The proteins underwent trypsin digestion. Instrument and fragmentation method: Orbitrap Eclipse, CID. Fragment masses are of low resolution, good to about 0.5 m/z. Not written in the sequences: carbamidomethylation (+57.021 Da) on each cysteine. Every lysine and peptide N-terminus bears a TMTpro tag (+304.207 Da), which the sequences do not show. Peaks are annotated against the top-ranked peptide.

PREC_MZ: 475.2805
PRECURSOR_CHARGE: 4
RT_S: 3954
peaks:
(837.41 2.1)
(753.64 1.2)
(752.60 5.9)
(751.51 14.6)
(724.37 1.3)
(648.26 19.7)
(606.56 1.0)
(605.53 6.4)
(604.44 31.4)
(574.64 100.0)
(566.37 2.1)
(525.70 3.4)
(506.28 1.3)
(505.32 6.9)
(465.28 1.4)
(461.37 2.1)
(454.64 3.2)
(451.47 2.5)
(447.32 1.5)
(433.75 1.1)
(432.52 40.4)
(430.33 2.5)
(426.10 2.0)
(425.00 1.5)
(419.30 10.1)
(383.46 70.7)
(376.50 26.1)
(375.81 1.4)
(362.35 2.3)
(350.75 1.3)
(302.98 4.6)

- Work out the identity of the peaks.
  y1 +K at 451.47; y5++ at 461.37; y6++ +E at 525.70; y7++ +P at 574.64; y7+++ at 383.46; y8++ +F at 648.26; y8+++ at 432.52; b2 +SL at 505.32; b3 +V at 604.44; b4 +F at 751.51; b4++ at 376.50; b2 isotope at 506.28; b3 isotope at 605.53; b4 isotope at 752.60

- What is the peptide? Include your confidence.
  SLVFPEAENRK 99%

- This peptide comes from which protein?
  Ornithine transcarbamylase, mitochondrial (Otc, P11725), residues 321 to 331.

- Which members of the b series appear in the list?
  b2, b3 and b4.

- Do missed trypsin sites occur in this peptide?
  Total missed: 1 (after R10).